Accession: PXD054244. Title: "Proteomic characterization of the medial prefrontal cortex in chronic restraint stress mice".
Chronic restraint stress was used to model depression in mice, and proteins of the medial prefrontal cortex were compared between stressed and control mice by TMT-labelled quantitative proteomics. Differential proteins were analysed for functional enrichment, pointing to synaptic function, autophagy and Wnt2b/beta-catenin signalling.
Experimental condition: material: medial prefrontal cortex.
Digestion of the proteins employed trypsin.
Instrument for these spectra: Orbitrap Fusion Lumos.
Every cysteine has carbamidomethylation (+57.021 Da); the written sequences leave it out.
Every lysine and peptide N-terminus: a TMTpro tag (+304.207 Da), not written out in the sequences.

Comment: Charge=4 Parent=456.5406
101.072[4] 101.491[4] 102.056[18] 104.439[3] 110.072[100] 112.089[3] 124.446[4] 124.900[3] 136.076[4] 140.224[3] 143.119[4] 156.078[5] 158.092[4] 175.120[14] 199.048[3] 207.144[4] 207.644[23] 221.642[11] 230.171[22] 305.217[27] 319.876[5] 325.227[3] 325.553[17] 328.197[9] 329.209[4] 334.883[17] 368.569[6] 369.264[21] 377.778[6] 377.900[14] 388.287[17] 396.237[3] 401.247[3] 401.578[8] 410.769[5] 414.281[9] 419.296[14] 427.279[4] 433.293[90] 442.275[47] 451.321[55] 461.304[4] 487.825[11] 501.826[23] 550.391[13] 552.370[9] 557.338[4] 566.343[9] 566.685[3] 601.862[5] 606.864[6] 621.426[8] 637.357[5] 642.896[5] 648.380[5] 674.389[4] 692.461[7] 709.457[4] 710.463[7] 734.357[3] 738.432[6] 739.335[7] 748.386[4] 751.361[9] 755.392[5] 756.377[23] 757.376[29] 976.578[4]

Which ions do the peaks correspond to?
451.321,y1
550.391,y2
621.426,y3
692.461,y4
369.264,b1(2+)
433.293,b2(2+)
501.826,b3(2+)
334.883,b3(3+)
566.343,b4(2+)
377.900,b4(3+)
601.862,b5(2+)
401.578,b5(3+)
557.338,b4-H2O(2+)
101.072,imm. Q
102.056,imm. E
110.072,imm. H
305.217,whole tag

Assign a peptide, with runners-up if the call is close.
KQHEAAVK
Certainty: almost certain

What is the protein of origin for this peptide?
Centrosomal protein of 131 kDa (Cep131, Q62036), residues 1033 to 1040.